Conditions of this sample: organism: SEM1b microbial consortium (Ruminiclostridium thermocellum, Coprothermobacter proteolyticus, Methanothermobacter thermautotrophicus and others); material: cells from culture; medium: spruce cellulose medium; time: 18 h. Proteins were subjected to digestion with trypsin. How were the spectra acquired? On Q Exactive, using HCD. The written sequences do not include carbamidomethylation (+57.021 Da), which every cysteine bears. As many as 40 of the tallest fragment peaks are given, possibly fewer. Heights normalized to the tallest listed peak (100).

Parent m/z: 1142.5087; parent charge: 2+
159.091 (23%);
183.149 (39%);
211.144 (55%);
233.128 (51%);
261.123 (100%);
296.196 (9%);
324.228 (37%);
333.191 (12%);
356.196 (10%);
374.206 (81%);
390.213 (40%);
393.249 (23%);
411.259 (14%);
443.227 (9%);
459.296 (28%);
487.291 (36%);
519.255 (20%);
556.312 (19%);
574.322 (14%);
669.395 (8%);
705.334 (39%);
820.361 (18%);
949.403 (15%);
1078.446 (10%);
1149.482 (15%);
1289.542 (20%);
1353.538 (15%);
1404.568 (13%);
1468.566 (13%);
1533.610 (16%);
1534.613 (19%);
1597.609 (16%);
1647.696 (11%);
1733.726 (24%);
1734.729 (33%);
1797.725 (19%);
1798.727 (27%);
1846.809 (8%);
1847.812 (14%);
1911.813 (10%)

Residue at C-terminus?
Lysine [K].

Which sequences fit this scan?
YPIISIEDGM(+15.99)AEEDWEGWK
Conf.: 0.99
Other candidates: none in contention

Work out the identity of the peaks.
159.09 (imm(W)), 183.15 (PI-CO internal), 211.14 (PI internal), 233.13 (a2), 261.12 (b2), 324.23 (PII internal), 333.19 (y2), 356.20 (b3-H2O), 374.21 (b3), 390.21 (y3), 411.26 (PIIS internal), 459.30 (a4), 487.29 (b4), 519.26 (y4), 556.31 (b5-H2O), 574.32 (b5), 669.40 (b6-H2O), 705.33 (y5), 820.36 (y6), 949.40 (y7), 1078.45 (y8), 1149.48 (y9), 1289.54 (y11-CH4SO), 1353.54 (y11), 1404.57 (y12-CH4SO), 1468.57 (y12), 1533.61 (y13-CH4SO), 1534.61 (y13-CH4SO 13C), 1597.61 (y13), 1733.73 (y15-CH4SO), 1734.73 (y15-CH4SO 13C), 1797.73 (y15), 1798.73 (y15 13C), 1846.81 (y16-CH4SO), 1847.81 (y16-CH4SO 13C)

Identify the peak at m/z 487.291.
m/z 487.291: b4, the first 4 residues (YPII), charge 1+.

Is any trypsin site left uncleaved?
No site was missed.